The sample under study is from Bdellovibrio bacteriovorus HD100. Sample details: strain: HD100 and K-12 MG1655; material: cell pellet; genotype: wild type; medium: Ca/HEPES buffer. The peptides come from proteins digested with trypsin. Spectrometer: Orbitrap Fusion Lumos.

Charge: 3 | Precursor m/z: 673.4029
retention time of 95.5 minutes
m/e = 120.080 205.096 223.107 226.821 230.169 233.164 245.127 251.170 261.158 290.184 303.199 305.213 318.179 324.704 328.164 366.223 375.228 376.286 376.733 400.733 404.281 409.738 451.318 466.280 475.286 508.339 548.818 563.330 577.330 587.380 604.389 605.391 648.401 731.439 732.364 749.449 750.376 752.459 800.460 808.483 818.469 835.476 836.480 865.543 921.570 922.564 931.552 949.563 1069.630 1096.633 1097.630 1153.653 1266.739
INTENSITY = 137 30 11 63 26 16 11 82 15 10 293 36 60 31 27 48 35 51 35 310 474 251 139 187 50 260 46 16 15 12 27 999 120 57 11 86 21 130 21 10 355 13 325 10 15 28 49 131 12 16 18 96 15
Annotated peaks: 451.318 y1, 508.339 y2, 605.391 y3, 303.199 y3^2, 752.459 y4, 376.733 y4^2, 865.543 y5, 922.564 y6, 1069.630 y7, 404.281 b1, 648.401 b3, 749.449 b4, 836.480 b5, 949.563 b6, 1096.633 b7, 1153.653 b8, 1266.739 b9, 587.380 y3-H2O, 731.439 b4-H2O, 818.469 b5-H2O, 931.552 b6-H2O, 376.286 a1, 808.483 a5, 921.570 a6, 205.096 internal FG, 233.164 internal IF-CO, 245.127 internal PF, 261.158 internal IF, 318.179 internal IFG, 120.080 F immonium, 305.213 intact tag, 1097.630 b7 iso1
Candidate: [+304.2071]-VPFTSIFGLFPGK[+304.2071] [0.85]; or [+304.2071]-VPFTSLFGLFPGK[+304.2071] [0.15]
The I/L forms fit the peaks equally well.
Monoisotopic mass: 2017.1898 Da
Precursor mass error: -1.4 ppm
Matched intensity: 76%
Organism: Bdellovibrio bacteriovorus
Neutral mass: 2017.187 Da
Order not shown by the fragments: P2-F3